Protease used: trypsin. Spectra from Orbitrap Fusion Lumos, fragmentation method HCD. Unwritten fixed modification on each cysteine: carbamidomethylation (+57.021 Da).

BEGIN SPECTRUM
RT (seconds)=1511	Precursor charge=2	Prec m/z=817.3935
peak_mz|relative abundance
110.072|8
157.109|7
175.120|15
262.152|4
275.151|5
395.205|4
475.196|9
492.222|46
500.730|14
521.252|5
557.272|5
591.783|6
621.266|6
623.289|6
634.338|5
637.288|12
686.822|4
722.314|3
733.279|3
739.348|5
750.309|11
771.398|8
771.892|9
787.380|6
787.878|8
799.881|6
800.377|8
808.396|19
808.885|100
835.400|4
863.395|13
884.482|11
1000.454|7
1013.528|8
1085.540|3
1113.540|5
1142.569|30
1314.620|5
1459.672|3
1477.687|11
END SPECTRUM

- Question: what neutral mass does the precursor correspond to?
  In daltons, 1632.772, from (m/z − 1.00728) × 2.

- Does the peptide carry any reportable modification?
  None to report.

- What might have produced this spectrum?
  RYGDEELHLCVSR, near certain

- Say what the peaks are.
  {"110.072": "H immonium", "157.109": "y1-H2O", "175.120": "y1", "262.152": "y2", "475.196": "b4-NH3", "492.222": "b4", "500.730": "b8++", "521.252": "y4", "557.272": "b9++", "621.266": "b5", "634.338": "y5", "637.288": "b10++", "686.822": "b11++", "722.314": "a6", "733.279": "b6-NH3", "739.348": "y12++", "750.309": "b6", "771.398": "y6", "808.396": "parent-H2O++", "808.885": "parent-NH3++", "835.400": "a7", "863.395": "b7", "884.482": "y7", "1000.454": "b8", "1013.528": "y8", "1085.540": "a9", "1113.540": "b9", "1142.569": "y9", "1314.620": "y11", "1459.672": "b12", "1477.687": "y12"}

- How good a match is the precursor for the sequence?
  Calculation gives m/z 817.3912, hence an error of +2.8 ppm.